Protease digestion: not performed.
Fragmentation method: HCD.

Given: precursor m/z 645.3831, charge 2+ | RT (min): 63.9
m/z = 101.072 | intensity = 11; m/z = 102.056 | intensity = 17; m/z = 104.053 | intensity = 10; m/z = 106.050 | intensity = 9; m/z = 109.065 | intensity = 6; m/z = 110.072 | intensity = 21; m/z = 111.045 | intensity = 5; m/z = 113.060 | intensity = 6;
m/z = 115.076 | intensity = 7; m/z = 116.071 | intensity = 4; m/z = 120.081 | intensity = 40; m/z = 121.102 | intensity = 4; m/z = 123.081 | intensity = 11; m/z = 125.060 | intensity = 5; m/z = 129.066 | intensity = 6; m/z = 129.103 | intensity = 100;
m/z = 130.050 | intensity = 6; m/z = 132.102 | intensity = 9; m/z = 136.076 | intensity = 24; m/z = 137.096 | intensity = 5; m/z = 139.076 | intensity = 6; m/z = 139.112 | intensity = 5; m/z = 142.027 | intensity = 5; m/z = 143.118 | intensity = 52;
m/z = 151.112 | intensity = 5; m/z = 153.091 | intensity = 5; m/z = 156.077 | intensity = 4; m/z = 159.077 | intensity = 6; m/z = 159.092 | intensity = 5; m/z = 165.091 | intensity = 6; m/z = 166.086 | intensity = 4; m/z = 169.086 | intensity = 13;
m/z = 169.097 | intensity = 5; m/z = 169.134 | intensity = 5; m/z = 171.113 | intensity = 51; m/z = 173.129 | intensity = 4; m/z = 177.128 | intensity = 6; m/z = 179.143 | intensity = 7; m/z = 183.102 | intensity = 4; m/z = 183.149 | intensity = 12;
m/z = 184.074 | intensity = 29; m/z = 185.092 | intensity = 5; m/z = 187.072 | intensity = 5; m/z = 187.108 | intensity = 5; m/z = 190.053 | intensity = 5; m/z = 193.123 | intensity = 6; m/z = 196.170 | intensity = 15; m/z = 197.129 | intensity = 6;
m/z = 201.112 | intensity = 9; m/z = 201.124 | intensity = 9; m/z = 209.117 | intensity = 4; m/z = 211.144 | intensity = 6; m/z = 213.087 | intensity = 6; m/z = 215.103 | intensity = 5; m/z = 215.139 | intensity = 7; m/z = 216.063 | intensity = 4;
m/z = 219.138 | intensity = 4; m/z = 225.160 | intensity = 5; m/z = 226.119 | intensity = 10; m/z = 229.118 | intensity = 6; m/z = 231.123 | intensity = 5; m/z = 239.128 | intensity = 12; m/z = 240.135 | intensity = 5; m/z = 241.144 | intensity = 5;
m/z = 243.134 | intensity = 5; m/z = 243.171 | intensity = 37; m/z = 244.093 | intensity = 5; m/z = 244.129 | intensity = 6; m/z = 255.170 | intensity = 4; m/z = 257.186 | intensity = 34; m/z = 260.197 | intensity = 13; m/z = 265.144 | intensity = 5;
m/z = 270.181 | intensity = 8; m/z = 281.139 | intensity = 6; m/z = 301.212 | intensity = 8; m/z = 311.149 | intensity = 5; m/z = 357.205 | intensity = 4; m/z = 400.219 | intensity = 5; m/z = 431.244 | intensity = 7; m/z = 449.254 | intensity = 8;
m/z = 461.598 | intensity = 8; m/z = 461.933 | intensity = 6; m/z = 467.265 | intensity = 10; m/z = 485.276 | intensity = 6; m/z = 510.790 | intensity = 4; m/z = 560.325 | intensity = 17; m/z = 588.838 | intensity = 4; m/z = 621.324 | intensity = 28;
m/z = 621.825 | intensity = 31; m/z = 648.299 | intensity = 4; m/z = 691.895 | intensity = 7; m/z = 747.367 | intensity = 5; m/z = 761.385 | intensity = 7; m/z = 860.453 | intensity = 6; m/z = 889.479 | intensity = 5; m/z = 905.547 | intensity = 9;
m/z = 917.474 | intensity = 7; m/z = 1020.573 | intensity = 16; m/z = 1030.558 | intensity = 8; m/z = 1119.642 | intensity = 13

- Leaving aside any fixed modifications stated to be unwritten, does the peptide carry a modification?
  The answer is no.

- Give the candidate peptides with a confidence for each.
  AVVDGAFKEIKL
Reliability: 99%

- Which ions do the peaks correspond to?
  y1 132.10; y2 260.20; y8 905.55; y9 1020.57; y9(2+) 510.79; y10 1119.64; y10(2+) 560.33; b2 171.11; b3 270.18; b9 917.47; b10 1030.56; y2-NH3 243.17; a2 143.12; a9 889.48; internal DGA 244.09; immonium E 102.06; immonium F 120.08

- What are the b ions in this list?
  b2, b3, b9 and b10.